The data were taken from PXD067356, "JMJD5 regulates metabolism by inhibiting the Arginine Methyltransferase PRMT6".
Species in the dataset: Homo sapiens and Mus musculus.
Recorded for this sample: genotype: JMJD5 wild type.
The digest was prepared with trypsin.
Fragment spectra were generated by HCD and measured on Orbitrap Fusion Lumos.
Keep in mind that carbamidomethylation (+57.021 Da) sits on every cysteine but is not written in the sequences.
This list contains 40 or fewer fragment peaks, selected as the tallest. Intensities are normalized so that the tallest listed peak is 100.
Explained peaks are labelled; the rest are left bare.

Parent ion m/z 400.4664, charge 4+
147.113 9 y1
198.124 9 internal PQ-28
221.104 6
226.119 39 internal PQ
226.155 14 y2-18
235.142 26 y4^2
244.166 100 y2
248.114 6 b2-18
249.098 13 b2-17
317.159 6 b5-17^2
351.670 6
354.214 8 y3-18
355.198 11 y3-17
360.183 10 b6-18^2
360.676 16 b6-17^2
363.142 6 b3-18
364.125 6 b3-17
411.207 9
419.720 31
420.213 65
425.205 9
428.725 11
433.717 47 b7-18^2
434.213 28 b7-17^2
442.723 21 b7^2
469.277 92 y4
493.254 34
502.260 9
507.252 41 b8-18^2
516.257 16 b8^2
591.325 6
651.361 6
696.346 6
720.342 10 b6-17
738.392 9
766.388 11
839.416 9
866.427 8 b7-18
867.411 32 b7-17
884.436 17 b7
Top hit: QHDIRSFFVPQPK (highly likely, 90%)
PTMs: none; Monoisotopic mass: 1597.8365 Da; Share of listed intensity explained: 72%; Cleavages seen: 5 of 12; Protein match: DNA annealing helicase and endonuclease ZRANB3 (ZRANB3, Q5FWF4); Order taken from the database: Q1-F7, P10-Q11